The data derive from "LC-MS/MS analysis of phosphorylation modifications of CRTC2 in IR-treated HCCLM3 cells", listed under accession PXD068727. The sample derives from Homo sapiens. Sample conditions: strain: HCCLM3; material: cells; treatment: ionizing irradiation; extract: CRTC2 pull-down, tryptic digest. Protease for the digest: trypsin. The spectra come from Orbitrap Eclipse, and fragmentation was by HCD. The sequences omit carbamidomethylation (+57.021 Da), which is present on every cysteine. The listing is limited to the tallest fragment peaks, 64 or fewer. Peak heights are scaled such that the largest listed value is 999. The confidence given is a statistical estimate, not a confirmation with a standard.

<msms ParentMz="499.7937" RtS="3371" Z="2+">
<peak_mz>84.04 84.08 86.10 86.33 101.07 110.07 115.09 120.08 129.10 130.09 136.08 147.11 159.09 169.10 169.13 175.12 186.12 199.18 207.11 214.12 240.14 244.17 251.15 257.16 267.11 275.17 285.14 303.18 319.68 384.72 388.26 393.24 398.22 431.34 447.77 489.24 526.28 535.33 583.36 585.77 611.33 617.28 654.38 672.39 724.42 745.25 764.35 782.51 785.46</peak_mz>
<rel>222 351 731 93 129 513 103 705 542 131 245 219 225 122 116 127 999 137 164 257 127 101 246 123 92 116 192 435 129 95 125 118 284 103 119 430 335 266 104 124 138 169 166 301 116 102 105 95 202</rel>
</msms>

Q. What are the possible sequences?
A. NVLHFLQK (0.99)

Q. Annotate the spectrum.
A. 186.12 is a2, 86.10 is imm(L/I), 120.08 is imm(F), 129.10 is y1-H2O, 110.07 is imm(H), 84.08 is imm(K-NH3), 526.28 is internal HFLQ, 672.39 is y5, 398.22 is internal LHF, 535.33 is y4, 214.12 is b2, 251.15 is internal LH, 84.04 is imm(Q-NH3), 147.11 is y1, 785.46 is y6, 285.14 is internal HF, 611.33 is b5, 130.09 is y1-NH3, 101.07 is imm(Q), 388.26 is y3, 257.16 is y2-H2O, 393.24 is y6^2+, 275.17 is y2, 724.42 is b6, 384.72 is y6-NH3^2+

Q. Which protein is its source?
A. tRNA (32-2'-O)-methyltransferase regulator THADA (THADA, Q6YHU6), residues 161 to 168.

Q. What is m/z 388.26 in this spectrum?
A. The peak at m/z 388.26 is the ion y3, which here means the last 3 residues (LQK), charge 1+.